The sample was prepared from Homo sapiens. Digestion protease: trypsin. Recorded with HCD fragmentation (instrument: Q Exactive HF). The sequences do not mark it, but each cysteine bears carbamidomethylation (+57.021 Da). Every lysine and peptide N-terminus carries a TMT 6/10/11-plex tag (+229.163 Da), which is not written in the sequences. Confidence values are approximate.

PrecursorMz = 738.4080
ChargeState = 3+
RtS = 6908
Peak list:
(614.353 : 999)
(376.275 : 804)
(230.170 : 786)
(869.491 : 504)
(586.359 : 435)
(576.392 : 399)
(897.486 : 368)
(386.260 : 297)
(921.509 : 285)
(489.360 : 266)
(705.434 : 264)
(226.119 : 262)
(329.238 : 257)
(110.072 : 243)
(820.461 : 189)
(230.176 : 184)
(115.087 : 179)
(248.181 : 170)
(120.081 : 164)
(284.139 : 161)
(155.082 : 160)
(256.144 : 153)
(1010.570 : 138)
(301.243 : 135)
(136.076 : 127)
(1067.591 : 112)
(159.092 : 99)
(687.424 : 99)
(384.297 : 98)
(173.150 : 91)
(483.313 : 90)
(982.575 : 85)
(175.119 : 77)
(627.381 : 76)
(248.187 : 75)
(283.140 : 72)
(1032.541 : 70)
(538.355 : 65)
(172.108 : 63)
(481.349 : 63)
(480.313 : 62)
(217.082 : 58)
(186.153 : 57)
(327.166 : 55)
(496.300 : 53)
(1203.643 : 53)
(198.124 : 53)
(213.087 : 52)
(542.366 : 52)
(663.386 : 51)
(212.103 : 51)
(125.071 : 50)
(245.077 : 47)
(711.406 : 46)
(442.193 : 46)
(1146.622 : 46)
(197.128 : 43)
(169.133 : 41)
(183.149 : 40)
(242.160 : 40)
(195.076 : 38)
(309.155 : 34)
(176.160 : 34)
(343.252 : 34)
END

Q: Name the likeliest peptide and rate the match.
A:
1. VGPMPWLGPQTDESIK, very high, 99%

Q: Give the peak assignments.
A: 376.28 (y1); 489.36 (y2); 576.39 (y3); 705.43 (y4); 820.46 (y5); 921.51 (y6); 1146.62 (y8); 1203.64 (y9); 329.24 (b1); 386.26 (b2); 483.31 (b3); 614.35 (b4); 711.41 (b5); 897.49 (b6); 1010.57 (b7); 1067.59 (b8); 687.42 (y4-H2O); 1032.54 (y7-NH3); 301.24 (a1); 586.36 (a4); 869.49 (a6); 982.58 (a7); 155.08 (internal-GP); 198.12 (internal-PQ-CO); 217.08 (internal-TD); 226.12 (internal-PQ); 245.08 (internal-DE); 256.14 (internal-PW-CO); 283.14 (internal-GPQ); 284.14 (internal-PW); 309.16 (internal-PQT-H2O); 327.17 (internal-PQT); 442.19 (internal-PQTD); 159.09 (W immonium); 230.17 (intact tag)

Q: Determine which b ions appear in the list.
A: b1, b2, b3, b4, b5, b6, b7 and b8.